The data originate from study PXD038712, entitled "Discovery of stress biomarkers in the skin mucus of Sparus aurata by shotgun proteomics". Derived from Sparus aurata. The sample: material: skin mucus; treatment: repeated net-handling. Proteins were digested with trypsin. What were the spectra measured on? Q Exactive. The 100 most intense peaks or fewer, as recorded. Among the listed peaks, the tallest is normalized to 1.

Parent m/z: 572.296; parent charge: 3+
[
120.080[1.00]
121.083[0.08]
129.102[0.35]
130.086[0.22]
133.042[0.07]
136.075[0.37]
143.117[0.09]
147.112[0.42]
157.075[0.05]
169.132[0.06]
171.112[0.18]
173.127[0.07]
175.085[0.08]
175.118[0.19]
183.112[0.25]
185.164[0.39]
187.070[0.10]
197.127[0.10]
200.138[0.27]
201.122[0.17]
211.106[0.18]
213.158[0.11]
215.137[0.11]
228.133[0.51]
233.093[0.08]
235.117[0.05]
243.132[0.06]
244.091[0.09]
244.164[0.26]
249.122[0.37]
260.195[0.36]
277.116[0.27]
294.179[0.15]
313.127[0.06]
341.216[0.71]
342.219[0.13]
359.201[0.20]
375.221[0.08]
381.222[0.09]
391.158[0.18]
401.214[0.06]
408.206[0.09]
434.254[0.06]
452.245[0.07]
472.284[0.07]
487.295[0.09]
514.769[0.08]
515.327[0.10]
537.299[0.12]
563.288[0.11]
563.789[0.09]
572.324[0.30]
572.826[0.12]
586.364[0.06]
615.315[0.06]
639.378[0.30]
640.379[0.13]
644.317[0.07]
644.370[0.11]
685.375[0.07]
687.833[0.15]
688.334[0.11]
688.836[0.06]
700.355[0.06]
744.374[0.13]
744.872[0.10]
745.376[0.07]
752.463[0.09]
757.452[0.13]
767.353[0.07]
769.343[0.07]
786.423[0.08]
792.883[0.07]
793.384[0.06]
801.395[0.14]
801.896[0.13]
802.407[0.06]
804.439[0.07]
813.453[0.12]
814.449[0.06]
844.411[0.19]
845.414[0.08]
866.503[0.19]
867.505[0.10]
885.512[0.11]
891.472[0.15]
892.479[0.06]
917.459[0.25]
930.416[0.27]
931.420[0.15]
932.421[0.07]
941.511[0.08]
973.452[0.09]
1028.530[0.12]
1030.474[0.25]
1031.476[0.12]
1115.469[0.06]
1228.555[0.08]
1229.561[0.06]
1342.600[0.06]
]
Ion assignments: 129.102 (y(1)-H2O), 130.086 (y(1)-NH3), 133.042 (imm C(cam)), 147.112 (y(1)), 200.138 (a(2)), 211.106 (b(2)-NH3), 228.133 (b(2)), 260.195 (y(2)), 341.216 (b(3)), 342.219 (b(3) isotope), 375.221 (y(3)), 514.769 (y(10)^2+), 644.317 (y(12)^2+), 687.833 (y(13)^2+), 688.334 (y(13)^2+ isotope), 688.836 (y(13)^2+ 2nd isotope), 744.374 (y(14)^2+), 744.872 (y(14)^2+ isotope), 745.376 (y(14)^2+ 2nd isotope), 786.423 (y(8)-H2O), 792.883 (y(15)-NH3^2+), 793.384 (y(15)-NH3^2+ isotope), 801.395 (y(15)^2+), 801.896 (y(15)^2+ isotope), 804.439 (y(8)), 891.472 (y(9)), 892.479 (y(9) isotope), 1028.530 (y(10))
Putative peptide: INLSC[Carbamidomethyl]VHSSSGVVDIK
Certainty: 99%
Mods: carbamidomethylation on C5
Molecular formula: C72H123N21O25S
Calculated monoisotopic mass: 1713.8720 Da
Bond coverage: 10 of 15
Observed mass: 1713.866 Da
Order taken from the database: C5-V6, S9-V13